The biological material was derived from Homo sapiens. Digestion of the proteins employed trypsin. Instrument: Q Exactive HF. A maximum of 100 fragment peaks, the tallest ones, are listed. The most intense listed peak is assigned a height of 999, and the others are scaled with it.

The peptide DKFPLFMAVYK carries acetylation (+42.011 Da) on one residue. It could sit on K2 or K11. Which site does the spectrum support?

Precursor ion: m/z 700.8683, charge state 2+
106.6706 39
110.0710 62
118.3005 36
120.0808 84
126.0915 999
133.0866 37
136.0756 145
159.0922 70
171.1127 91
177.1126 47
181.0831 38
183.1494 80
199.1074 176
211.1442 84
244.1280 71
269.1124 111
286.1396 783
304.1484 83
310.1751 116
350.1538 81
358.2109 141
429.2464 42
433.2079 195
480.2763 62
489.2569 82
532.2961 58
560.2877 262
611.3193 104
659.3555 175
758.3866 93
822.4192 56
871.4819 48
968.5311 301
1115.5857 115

It sits on K2: DK(ac)FPLFMAVYK. b2 at 286.1396, b3 at 433.2079 and y8 at 968.5311: consistent with K2, not with K11.

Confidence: firm, 99%
Fragment ions: 310.1751 [y2]; 480.2763 [y4]; 611.3193 [y5]; 758.3866 [y6]; 871.4819 [y7]; 968.5311 [y8]; 1115.5857 [y9]; 286.1396 [b2]; 433.2079 [b3]; 269.1124 [b2-NH3]; 171.1127 [internal-AV]; 183.1494 [internal-PL-CO]; 211.1442 [internal-PL]; 350.1538 [internal-FMA]; 358.2109 [internal-FPL]; 560.2877 [internal-PLFMA]; 659.3555 [internal-PLFMAV]; 120.0808 [imm(F)]; 126.0915 [imm(K(ac)-NH3)]; 136.0756 [imm(Y)]